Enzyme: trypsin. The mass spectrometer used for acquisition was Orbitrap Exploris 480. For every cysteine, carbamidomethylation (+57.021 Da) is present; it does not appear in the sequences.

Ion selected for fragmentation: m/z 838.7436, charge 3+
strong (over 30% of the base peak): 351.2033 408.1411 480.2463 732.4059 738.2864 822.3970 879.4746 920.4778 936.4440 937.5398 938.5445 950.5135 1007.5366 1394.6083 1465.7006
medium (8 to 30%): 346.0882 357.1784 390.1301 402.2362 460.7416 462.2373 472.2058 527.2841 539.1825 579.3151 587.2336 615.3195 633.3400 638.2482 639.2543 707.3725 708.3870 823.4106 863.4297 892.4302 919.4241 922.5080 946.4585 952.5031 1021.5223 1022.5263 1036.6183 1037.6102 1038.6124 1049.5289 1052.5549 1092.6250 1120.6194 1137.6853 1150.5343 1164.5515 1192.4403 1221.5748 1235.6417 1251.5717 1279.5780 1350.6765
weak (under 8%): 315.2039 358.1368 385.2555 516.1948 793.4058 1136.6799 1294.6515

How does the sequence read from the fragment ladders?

For precursor m/z 838.7436 and charge 3+: neutral mass 2513.209 Da.

y ladder, starting at 19.018 for water plus a proton, read from the C-terminus:
y(n) 351.2033: +332.1855 = unidentified residues
y(n) 480.2463: +129.0430 = E
y(n) 579.3151: +99.0688 = V
y(n) 707.3725: +128.0574 = Q
y(n) 822.3970: +115.0245 = D
y(n) 936.4440: +114.0470 = N
y(n) 1049.5289: +113.0849 = L/I
y(n) 1164.5515: +115.0226 = D
y(n) 1279.5780: +115.0265 = D
y(n) 1394.6083: +115.0303 = D
Final y -> MH+: 1119.61 = unidentified residues

From the N-terminus, the b series, with one proton (1.007) as its origin:
b(n) 633.3400: +632.3327 = unidentified residues
b(n) 732.4059: +99.0659 = V
b(n) 879.4746: +147.0687 = F
b(n) 950.5135: +71.0389 = A
b(n) 1007.5366: +57.0231 = G
b(n) 1120.6194: +113.0828 = L/I
b(n) 1235.6417: +115.0223 = D
b(n) 1350.6765: +115.0348 = D
b(n) 1465.7006: +115.0241 = D

Reading, N- to C-terminus: [632.3327 Da]VFAGLDDDLNDQVE[332.1855 Da] (unresolved stretches are given as masses). L = Leu or Ile.

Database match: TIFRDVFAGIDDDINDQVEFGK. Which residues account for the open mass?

632.3327 = TIFRD (calculated 632.328)
332.1855 = FGK (calculated 332.185)
The whole peptide comes to 2513.207 Da, against 2513.209 measured.

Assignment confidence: 99%
Assigned peaks: 346.09 is int. DDD, 351.20 is y3, 357.18 is int. QVE, 358.14 is int. NDQ, 462.24 is y4-H2O, 472.21 is int. DQVE, 480.25 is y4, 579.32 is y5, 615.32 is b5-H2O, 633.34 is b5, 707.37 is y6, 732.41 is b6, 822.40 is y7, 879.47 is b7, 919.42 is y8-NH3, 936.44 is y8, 950.51 is b8, 1007.54 is b9, 1049.53 is y9, 1092.63 is a10, 1120.62 is b10, 1150.53 is y20^2+, 1164.55 is y10, 1235.64 is b11, 1279.58 is y11, 1350.68 is b12, 1394.61 is y12, 1465.70 is b13